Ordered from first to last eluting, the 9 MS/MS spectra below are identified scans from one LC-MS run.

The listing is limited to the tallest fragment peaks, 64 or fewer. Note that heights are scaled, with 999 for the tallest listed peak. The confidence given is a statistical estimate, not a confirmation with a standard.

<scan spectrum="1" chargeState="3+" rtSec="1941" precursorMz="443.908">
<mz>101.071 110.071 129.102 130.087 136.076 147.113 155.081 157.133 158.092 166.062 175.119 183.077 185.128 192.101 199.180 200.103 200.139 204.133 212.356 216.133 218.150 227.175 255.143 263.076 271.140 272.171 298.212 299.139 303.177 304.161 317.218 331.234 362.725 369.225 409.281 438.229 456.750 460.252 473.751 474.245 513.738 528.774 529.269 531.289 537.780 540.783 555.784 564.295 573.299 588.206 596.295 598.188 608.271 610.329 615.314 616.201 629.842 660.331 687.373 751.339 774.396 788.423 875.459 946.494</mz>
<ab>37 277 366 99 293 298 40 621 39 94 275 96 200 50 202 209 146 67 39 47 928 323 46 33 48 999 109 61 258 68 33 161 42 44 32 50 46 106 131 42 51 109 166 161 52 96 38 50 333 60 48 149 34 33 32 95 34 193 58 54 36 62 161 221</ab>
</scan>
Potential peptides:
1. AIAQASKEAGVER (prob. 99%)
Matched intensity: 33%; Bond coverage: 11 of 12; Protein's organism: Mus musculus
Ion assignments:
ion	m/z
y1	175.119
y2	304.161
y4	460.252
y5	531.289
y6	660.331
y7	788.423
y8	875.459
y8 2+	438.229
y9	946.494
y9 2+	473.751
y10 2+	537.780
y11 2+	573.299
y12 2+	629.842
b2	185.128
y1-NH3	158.092
y10-H2O 2+	528.774
y10-NH3 2+	529.269
y11-H2O 2+	564.295
a2	157.133
internal AQA	271.140
imm. Q	101.071

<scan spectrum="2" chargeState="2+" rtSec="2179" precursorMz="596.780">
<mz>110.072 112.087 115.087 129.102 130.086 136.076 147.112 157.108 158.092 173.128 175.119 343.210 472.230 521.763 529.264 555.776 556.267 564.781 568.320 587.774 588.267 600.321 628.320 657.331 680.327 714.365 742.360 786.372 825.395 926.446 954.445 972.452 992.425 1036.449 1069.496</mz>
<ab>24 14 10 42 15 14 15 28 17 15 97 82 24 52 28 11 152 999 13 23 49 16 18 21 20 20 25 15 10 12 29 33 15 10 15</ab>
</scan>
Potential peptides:
1. RWEGVNM(+15.99)ER (prob. 90%)
Matched intensity: 73%; Bond coverage: 5 of 8; Protein's organism: Mus musculus
Ion assignments:
ion	m/z
y1	175.119
y8	1036.449
b3	472.230
b5	628.320
b6	742.360
y1-H2O	157.108
y1-NH3	158.092
y6-CH4SO	657.331
y7-CH4SO	786.372
y8-CH4SO	972.452
b7-CH4SO	825.395
b8-CH4SO	954.445
a5	600.321
a6	714.365
parent-CH4SO 2+	564.781
parent-H2O 2+	587.774
parent-NH3 2+	588.267
imm. R-NH3	112.087

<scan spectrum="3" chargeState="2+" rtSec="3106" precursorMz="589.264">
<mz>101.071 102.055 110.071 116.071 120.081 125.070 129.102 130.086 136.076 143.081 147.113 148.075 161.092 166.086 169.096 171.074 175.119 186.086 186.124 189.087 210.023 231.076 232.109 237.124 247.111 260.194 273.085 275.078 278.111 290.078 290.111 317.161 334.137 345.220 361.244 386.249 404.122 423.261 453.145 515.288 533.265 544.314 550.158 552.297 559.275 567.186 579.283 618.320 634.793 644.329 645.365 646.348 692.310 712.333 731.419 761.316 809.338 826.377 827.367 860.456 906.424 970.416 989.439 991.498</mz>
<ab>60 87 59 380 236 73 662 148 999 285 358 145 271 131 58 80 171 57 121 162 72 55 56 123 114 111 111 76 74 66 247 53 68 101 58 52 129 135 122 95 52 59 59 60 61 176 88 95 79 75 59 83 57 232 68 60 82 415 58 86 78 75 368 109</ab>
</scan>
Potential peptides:
1. STYNC(+57.02)EYIK (prob. 99%)
Matched intensity: 50%; Bond coverage: 7 of 8; Protein's organism: Mus musculus
Ion assignments:
ion	m/z
y1	147.113
y2	260.194
y3	423.261
y4	552.297
y5	712.333
y6	826.377
y7	989.439
b2	189.087
y1-H2O	129.102
y1-NH3	130.086
b2-H2O	171.074
b3-H2O	334.137
a2	161.092
internal NC(+57.02)E	404.122
internal C(+57.02)EY	453.145
internal YNC(+57.02)E	567.186
imm. E	102.055
imm. Y	136.076

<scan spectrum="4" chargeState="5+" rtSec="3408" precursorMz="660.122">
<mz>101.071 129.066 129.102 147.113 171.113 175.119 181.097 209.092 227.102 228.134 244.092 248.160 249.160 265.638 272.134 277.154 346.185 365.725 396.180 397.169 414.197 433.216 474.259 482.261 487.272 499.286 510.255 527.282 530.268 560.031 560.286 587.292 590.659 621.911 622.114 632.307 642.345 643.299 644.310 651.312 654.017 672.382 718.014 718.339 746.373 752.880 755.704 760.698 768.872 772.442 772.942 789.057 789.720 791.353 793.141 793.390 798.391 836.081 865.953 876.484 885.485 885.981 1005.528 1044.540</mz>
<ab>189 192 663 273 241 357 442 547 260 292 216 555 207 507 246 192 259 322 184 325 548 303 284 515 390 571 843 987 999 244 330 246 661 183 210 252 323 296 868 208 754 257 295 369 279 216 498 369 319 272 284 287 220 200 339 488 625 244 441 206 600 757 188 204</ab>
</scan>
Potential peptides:
1. GAPPAREPELSHSGSERPEHTGLLM(+15.99)GGPSGGGR (prob. 90%)
Matched intensity: 25%; Bond coverage: 10 of 32; Protein's organism: Mus musculus
Ion assignments:
ion	m/z
y1	175.119
y4	346.185
y5	433.216
y6	530.268
y6 2+	265.638
y7	587.292
y8	644.310
y9	791.353
y9 2+	396.180
b2	129.066
b22 3+	760.698
b23 3+	798.391
b24 3+	836.081
y3-NH3	272.134
a2	101.071
internal PELSHS	651.312

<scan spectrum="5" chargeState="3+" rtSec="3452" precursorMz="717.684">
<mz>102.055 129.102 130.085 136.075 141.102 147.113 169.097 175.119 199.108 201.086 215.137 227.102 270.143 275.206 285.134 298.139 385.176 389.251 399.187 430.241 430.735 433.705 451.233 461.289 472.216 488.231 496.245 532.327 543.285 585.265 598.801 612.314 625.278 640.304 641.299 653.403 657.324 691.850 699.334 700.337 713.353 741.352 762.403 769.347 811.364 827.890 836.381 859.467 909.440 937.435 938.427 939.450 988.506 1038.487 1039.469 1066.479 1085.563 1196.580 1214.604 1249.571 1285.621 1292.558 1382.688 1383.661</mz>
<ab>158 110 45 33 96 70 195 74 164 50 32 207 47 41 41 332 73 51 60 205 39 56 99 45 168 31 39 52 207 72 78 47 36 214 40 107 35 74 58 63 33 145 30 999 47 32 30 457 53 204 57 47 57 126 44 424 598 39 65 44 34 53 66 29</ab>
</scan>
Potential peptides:
1. RGEEPAEPAEPEPTEAWKK (prob. 99%)
Matched intensity: 84%; Bond coverage: 14 of 18; Protein's organism: Mus musculus
Ion assignments:
ion	m/z
y1	147.113
y2	275.206
y3	461.289
y4	532.327
y6	762.403
y7	859.467
y7 2+	430.241
y8	988.506
y9	1085.563
y9 2+	543.285
y10	1214.604
y11	1285.621
y12	1382.688
y12 2+	691.850
b4	472.216
b5 2+	285.134
b6	640.304
b7	769.347
b7 2+	385.176
b8 2+	433.705
b9	937.435
b10	1066.479
b12	1292.558
y1-H2O	129.102
y1-NH3	130.085
y10-H2O	1196.580
y10-H2O 2+	598.801
a7	741.352
a9	909.440
a10	1038.487
internal PA-CO	141.102
internal PA	169.097
internal PT	199.108
internal AE	201.086
internal EP	227.102
internal EPA	298.139
internal PTEA	399.187
internal PTEAW	585.265
internal PEPTEA	625.278
imm. E	102.055

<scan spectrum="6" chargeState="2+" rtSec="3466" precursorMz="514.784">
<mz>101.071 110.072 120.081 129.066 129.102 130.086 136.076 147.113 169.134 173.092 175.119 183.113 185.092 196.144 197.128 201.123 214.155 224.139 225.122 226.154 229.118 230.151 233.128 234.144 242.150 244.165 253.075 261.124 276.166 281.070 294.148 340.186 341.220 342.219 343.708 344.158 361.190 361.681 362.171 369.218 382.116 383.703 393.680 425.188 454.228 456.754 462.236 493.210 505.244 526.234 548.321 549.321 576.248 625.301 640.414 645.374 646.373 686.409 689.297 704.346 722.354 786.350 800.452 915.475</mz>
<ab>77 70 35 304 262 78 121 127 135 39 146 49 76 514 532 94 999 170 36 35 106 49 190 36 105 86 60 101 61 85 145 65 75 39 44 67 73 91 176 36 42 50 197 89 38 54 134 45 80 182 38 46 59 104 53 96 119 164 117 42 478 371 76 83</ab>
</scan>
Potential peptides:
1. IDNPELISK (prob. 90%)
Matched intensity: 13%; Bond coverage: 5 of 8; Protein's organism: Mus musculus
Ion assignments:
ion	m/z
y1	147.113
y2	234.144
y6	686.409
y6 2+	343.708
y7	800.452
y8	915.475
b2	229.118
y1-H2O	129.102
y1-NH3	130.086
a2	201.123
Probably mixed in: QIPYTMM(+15.99)K, 2+, precursor 514.25. Ions: b2 242.150, y2 294.148, y3 425.188, y4 526.234, y5 689.297, y6 786.350

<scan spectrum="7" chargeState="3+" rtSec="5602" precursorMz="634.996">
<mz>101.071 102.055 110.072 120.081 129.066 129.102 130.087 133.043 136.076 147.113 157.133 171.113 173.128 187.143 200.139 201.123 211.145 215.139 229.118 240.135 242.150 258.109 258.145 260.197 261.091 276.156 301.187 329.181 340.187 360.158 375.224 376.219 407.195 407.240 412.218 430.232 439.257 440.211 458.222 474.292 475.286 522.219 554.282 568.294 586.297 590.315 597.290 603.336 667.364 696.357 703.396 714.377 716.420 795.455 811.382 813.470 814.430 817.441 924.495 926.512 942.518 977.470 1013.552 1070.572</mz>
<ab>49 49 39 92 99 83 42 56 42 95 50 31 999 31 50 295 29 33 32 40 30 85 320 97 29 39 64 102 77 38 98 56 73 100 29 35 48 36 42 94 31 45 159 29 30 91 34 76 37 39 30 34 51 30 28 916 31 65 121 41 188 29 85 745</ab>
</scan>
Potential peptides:
1. AIYHTLNLC(+57.02)NIDVTQK (prob. 90%)
Matched intensity: 17%; Bond coverage: 8 of 15; Protein's organism: Mus musculus
Ion assignments:
ion	m/z
y1	147.113
y3	376.219
y4	475.286
y5	590.315
y6	703.396
y7	817.441
y8	977.470
b5	586.297
b8	926.512
y1-H2O	129.102
y1-NH3	130.087
y2-NH3	258.145
a2	157.133
imm. Q	101.071
imm. H	110.072
imm. C(cam)	133.043
imm. Y	136.076
Probably mixed in: SLGAEPLEVDLK, 2+, precursor 635.85. Ions: b2 201.123, y2 260.197, b4 329.181, y3 375.224, b5 458.222, y4 474.292, y5 603.336, y6 716.420, y7 813.470, y8 942.518, y9 1013.552, y10 1070.572

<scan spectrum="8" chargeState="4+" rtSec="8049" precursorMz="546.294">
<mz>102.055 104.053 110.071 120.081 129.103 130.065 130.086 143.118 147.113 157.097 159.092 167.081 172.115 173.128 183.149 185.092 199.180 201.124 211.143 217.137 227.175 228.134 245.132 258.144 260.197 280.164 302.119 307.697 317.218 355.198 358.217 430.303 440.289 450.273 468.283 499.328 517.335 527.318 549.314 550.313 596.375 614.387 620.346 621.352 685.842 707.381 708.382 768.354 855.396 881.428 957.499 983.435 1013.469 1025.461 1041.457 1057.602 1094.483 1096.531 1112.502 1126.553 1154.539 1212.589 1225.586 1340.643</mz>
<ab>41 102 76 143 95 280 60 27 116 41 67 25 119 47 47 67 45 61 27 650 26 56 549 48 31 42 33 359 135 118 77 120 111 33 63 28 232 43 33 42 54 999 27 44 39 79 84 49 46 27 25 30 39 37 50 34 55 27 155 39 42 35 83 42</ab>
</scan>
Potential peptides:
1. MLISSEDVLHSWAVPSLGLK (prob. 99%)
Matched intensity: 68%; Bond coverage: 10 of 19
Ion assignments:
ion	m/z
y1	147.113
y2	260.197
y3	317.218
y4	430.303
y5	517.335
y6	614.387
y6 2+	307.697
y10	1057.602
b2	245.132
b3	358.217
b11	1212.589
y1-H2O	129.103
y1-NH3	130.086
y5-H2O	499.328
y6-H2O	596.375
a2	217.137
internal PS-CO	157.097
internal PS-H2O	167.081
internal IS-CO	173.128
internal PS	185.092
internal LI-CO	199.180
internal IS	201.124
internal LI	227.175
internal SLG	258.144
internal AVPS	355.198
internal PSLGL	468.283
imm. E	102.055
imm. M	104.053
imm. H	110.071
imm. W	159.092

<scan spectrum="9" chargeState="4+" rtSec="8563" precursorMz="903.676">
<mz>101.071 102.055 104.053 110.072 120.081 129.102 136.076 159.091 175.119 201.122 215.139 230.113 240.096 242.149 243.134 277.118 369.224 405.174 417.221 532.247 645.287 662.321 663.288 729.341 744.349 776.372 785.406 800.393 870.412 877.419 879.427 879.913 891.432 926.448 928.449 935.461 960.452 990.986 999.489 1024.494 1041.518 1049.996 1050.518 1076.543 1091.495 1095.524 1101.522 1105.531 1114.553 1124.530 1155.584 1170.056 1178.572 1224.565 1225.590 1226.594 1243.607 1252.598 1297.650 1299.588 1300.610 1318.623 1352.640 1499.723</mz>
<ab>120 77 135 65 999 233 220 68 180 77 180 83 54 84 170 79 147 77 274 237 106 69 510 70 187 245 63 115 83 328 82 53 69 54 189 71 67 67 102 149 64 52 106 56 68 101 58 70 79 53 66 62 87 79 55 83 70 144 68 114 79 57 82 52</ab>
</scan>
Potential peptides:
1. IEGGSSNVFSMFEQTQIQEFKEAFTIMDQNR (prob. 99%)
Matched intensity: 64%; Bond coverage: 16 of 30; Protein's organism: Mus musculus
Ion assignments:
ion	m/z
y1	175.119
y3	417.221
y4	532.247
y5	663.288
y6	776.372
y7	877.419
y8	1024.494
y9	1095.524
y10	1224.565
y12	1499.723
y15 2+	935.461
y16 2+	999.489
y19 2+	1178.572
b2	243.134
b7	645.287
b8	744.349
y14-NH3 2+	870.412
y15-H2O 2+	926.448
y16-NH3 2+	990.986
y18-NH3 2+	1105.531
y19-NH3 2+	1170.056
b10-H2O	960.452
a2	215.139
internal QT	230.113
internal QI	242.149
internal FE	277.118
internal FEQ	405.174
imm. Q	101.071
imm. E	102.055
imm. M	104.053
imm. F	120.081

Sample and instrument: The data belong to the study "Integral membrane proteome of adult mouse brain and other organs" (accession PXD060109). Organism: Mus musculus. Experimental condition: genotype: wild type; material: heart; extract: integral membrane fraction (carbonate-extracted); time: adult. Protein cleavage by trypsin.